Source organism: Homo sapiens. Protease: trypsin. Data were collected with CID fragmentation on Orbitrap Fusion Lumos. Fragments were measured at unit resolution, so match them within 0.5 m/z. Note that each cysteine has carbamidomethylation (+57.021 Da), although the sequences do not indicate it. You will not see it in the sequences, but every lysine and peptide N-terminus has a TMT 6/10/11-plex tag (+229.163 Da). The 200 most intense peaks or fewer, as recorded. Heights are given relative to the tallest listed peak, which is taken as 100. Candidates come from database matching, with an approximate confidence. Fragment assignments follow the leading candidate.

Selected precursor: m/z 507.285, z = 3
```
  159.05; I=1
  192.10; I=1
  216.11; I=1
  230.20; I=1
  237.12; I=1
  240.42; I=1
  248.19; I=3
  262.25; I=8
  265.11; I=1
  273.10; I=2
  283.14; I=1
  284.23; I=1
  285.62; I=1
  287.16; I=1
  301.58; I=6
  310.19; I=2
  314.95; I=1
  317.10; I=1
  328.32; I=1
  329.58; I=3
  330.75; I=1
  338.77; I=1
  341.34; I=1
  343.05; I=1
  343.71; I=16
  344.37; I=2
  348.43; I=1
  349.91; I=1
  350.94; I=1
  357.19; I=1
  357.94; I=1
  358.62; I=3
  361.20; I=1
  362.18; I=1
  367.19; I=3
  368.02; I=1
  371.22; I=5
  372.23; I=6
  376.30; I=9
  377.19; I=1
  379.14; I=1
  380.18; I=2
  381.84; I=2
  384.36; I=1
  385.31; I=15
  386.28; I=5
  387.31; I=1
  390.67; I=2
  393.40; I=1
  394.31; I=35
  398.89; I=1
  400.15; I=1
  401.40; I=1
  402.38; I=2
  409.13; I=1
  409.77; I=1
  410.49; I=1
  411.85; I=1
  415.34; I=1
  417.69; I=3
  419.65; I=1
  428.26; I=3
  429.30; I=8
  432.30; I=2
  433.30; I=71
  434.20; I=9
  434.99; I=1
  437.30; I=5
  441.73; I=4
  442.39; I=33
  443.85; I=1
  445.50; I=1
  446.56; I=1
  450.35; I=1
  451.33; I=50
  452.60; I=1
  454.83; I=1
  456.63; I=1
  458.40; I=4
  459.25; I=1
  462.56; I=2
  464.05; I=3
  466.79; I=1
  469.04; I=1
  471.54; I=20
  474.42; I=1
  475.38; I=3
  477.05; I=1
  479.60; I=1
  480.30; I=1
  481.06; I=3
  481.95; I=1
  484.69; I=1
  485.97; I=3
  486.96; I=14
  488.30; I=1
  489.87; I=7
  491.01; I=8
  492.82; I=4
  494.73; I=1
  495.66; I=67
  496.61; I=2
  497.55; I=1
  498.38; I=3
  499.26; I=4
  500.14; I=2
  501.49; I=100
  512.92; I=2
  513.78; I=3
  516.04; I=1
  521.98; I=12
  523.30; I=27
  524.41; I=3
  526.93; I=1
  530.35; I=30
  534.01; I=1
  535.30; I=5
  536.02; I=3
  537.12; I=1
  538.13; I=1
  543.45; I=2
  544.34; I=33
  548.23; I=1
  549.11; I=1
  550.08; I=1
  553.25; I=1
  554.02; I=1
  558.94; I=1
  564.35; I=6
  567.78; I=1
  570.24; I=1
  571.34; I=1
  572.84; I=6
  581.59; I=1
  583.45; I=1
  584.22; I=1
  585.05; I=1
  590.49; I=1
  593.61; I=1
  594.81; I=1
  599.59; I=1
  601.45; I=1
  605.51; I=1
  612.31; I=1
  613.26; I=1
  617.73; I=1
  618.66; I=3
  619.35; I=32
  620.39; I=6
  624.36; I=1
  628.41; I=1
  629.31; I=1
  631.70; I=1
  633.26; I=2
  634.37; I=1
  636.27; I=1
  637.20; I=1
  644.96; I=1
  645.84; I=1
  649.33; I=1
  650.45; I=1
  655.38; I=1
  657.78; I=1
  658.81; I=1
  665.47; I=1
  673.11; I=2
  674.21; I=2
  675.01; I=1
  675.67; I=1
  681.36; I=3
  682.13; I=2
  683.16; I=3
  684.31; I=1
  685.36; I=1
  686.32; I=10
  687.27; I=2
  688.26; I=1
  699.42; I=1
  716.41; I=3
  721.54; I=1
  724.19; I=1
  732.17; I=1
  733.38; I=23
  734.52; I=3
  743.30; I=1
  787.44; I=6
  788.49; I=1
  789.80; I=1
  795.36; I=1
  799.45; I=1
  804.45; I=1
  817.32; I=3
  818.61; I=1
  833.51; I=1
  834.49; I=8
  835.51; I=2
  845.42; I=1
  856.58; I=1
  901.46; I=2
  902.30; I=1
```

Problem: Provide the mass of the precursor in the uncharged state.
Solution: Neutral mass = 3 × (m/z − 1.00728) = 1518.833 Da.

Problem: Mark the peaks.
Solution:
262.25 → b3++
343.71 → b4++
367.19 → y4++
376.30 → y1
377.19 → y1 isotope
385.31 → b5-H2O++
394.31 → b5++
417.69 → y5++
433.30 → y2
434.20 → y2 isotope
442.39 → b6-H2O++
451.33 → b6++
499.26 → y6++
501.49 → prec-H2O+++
523.30 → b3
524.41 → b3 isotope
544.34 → b7++
572.84 → b8++
619.35 → y3
620.39 → y3 isotope
686.32 → b4
687.27 → b4 isotope
733.38 → y4
734.52 → y4 isotope
787.44 → b5
788.49 → b5 isotope
834.49 → y5
835.51 → y5 isotope
901.46 → b6
902.30 → b6 isotope

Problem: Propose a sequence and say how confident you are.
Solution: GVHYTNWGK, very high, 99%

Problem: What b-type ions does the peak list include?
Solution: b3, b4, b5, b6, b7 and b8.

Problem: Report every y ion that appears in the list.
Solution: y1, y2, y3, y4, y5 and y6.

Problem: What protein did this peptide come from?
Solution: Macrophage mannose receptor 1 (MRC1, P22897), residues 1027 to 1035.

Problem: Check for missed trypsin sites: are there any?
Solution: None present.